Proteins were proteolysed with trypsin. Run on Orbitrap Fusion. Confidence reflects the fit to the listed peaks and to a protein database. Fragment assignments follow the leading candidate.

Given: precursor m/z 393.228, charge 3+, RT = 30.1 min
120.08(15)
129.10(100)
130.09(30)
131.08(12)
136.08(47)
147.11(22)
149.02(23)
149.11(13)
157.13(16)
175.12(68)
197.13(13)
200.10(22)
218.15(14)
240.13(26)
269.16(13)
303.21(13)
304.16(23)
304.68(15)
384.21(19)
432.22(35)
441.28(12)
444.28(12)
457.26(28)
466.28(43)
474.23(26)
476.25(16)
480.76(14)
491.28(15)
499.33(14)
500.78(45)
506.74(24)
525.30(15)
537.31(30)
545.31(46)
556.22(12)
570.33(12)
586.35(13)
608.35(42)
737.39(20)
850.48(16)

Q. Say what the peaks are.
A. 175.12 y1 | 303.21 y2 | 466.28 y3 | 537.31 y4 | 269.16 y4²⁺ | 608.35 y5 | 304.68 y5²⁺ | 737.39 y6 | 850.48 y7 | 525.30 y9²⁺ | 441.28 b4 | 570.33 b5 | 480.76 y8-H2O²⁺ | 136.08 Y immonium

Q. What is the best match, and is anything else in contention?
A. KAQLEAAYKR
Reliability: 99%
Close rivals: none close

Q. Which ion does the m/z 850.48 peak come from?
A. What appears at m/z 850.48 is y7, namely the last 7 residues (LEAAYKR), charge 1+.

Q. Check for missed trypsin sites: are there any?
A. Total missed: 2 (after K1 and K9).

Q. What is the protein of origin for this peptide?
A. ATP-binding cassette domain-containing protein (GPL26_29060, A0AA41KB08, Enterocloster citroniae), residues 255 to 264 (shared; other genes: 1).

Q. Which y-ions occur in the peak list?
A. y1, y2, y3, y4, y5, y6, y7 and y9.